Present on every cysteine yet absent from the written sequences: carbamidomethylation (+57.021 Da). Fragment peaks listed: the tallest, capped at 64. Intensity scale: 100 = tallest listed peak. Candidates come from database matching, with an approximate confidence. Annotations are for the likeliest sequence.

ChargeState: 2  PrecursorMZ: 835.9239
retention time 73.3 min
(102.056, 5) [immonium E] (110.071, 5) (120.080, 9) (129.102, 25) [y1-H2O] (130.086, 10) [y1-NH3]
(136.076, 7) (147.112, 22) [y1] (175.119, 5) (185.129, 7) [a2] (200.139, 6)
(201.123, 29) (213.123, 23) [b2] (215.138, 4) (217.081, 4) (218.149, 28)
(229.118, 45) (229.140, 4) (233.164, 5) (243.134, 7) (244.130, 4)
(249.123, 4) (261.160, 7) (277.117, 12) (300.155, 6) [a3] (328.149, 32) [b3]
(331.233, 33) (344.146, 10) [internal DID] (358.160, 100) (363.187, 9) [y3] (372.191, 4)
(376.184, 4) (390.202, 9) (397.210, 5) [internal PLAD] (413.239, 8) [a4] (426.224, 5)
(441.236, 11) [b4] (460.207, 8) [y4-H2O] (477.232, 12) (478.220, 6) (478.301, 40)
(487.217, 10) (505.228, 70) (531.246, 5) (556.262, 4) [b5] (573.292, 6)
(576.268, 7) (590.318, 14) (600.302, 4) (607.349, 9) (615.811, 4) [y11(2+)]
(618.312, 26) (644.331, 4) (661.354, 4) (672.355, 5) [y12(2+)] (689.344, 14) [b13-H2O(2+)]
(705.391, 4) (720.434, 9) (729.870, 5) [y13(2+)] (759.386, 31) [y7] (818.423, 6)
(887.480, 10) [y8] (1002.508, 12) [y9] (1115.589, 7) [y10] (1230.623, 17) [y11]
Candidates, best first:
1. (+27.99)-ALDIDLDKPLADSEK	0.75

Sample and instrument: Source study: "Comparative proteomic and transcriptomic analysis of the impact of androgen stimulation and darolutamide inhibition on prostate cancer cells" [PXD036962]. This one is from Homo sapiens. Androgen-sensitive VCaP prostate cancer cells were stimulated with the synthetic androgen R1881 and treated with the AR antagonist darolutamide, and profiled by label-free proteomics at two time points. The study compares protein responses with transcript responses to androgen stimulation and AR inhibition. Sample details: strain: VCaP; material: prostate cancer cell line. The sample was digested using trypsin. Spectra from Q Exactive Plus, fragmentation method HCD.